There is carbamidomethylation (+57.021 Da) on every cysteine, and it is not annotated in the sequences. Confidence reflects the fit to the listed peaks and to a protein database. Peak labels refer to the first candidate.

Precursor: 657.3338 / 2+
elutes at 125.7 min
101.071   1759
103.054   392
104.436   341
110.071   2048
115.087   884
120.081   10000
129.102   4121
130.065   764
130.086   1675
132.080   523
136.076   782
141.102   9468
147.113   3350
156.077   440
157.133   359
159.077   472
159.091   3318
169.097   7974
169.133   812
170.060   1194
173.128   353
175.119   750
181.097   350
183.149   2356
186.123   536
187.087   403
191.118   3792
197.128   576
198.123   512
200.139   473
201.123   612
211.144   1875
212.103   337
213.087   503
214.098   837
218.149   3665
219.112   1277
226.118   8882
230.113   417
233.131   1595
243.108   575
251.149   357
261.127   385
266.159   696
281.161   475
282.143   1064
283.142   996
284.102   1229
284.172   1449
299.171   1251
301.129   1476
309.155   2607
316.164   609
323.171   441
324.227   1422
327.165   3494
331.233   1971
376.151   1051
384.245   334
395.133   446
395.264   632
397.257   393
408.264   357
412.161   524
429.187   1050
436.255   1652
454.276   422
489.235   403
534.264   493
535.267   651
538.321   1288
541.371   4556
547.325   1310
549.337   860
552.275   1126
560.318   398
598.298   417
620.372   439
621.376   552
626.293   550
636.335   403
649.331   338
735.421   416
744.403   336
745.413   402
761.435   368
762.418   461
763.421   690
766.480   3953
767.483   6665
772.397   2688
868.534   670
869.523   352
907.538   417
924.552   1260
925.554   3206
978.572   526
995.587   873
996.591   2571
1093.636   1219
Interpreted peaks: 147.11 is y1, 284.17 is y2, 397.26 is y3, 560.32 is y4, 772.40 is y6, 301.13 is b2, 429.19 is b3, 129.10 is y1-H2O, 130.09 is y1-NH3, 266.16 is y2-H2O, 284.10 is b2-NH3, 412.16 is b3-NH3, 101.07 is Imm-Q, 110.07 is Imm-H, 136.08 is Imm-Y, 159.09 is Imm-W
Leading candidate: WNQIPDYLHK (0.90)
Precursor mass error: -2.6 ppm | Protein match: 2,4-dihydroxyhept-2-ene-1,7-dioic acid aldolase (hpaI, A0ABR4R855) | Organism: Bordetella bronchiseptica | Precursor neutral mass: 1312.653 Da | Order taken from the database: W1-N2, P5-D6

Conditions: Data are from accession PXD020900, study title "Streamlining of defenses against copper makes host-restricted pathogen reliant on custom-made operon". The sample material stems from Bordetella bronchiseptica. Conditions of this sample: material: cells; medium: Stainer-Scholte medium. The enzyme used for digestion was trypsin. Data were collected on Q Exactive.